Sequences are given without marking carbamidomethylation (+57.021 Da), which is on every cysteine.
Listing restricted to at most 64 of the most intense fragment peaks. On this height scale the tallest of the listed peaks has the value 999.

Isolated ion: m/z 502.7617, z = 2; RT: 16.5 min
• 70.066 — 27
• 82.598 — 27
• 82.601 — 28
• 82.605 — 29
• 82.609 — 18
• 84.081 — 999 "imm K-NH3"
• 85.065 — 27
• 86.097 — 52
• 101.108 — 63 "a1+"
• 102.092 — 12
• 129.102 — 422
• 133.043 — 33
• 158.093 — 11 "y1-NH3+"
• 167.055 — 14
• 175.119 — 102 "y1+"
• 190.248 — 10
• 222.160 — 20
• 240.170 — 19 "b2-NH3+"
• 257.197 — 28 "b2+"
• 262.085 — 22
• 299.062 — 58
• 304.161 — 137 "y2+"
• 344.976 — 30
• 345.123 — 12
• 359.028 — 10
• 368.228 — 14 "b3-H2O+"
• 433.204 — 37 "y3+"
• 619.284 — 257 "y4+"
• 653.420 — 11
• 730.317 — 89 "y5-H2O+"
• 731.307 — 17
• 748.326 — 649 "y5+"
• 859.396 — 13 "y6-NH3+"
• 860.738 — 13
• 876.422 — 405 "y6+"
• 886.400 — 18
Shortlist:
1) KKEWEER (confidence 0.99)
PTMs: none
Calculated mass: 1003.5087 Da
Share of listed intensity explained: 76%
Observed mass: 1003.509 Da

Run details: Organism(s): Schistosoma mansoni. Sample conditions: material: esophageal fragment; time: adult, 45 days after mouse infection. The proteins had been digested by trypsin.